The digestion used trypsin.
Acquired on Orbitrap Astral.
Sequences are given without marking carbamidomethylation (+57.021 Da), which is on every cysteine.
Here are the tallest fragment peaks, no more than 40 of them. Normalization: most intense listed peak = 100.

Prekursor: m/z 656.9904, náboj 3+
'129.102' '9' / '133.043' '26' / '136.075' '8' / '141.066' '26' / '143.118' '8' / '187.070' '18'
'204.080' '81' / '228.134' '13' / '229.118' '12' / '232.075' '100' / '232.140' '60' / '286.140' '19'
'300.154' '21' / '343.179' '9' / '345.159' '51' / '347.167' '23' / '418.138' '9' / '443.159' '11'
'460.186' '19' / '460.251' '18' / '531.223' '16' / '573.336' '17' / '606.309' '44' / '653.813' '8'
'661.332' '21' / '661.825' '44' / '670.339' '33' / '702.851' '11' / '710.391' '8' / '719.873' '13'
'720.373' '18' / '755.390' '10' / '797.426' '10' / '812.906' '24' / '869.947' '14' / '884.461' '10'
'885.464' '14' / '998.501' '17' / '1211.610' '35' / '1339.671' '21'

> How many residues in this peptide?
The peptide has 19 residues.

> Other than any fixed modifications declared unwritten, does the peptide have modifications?
No reportable modification.

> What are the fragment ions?
y2 +GR 232.140
y3 +D 347.167
y4 +I 460.251
y5 +I 573.336
y6 +H 710.391
y7 +S 797.426
y8 +S 884.461
y9 +N 998.501
y12 +GGV 1211.610
y12 2+ 606.309
y13 +Q 1339.671
y13 2+ 670.339
y14 2+ +V 719.873
y15 2+ +A 755.390
y16 2+ +D 812.906
b2 +CA 232.075
b3 +L 345.159
b4 +D 460.186
b5 +A 531.223
y13-H2O 2+ 661.332
y13-NH3 2+ 661.825
a1 133.043
a2 204.080
int DA 187.070
int VQ 228.134
int LD 229.118
int DAV 286.140
int ALD 300.154
y14 2+ iso1 720.373

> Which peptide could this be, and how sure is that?
  CALDAVQGGVNSSHIIDGR	99%

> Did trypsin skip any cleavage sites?
None were missed.

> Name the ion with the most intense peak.
m/z 232.075: b2, the first 2 residues (CA), charge 1+.

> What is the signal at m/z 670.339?
m/z 670.339 = y13 2+; the last 13 residues (QGGVNSSHIIDGR), charge 2+.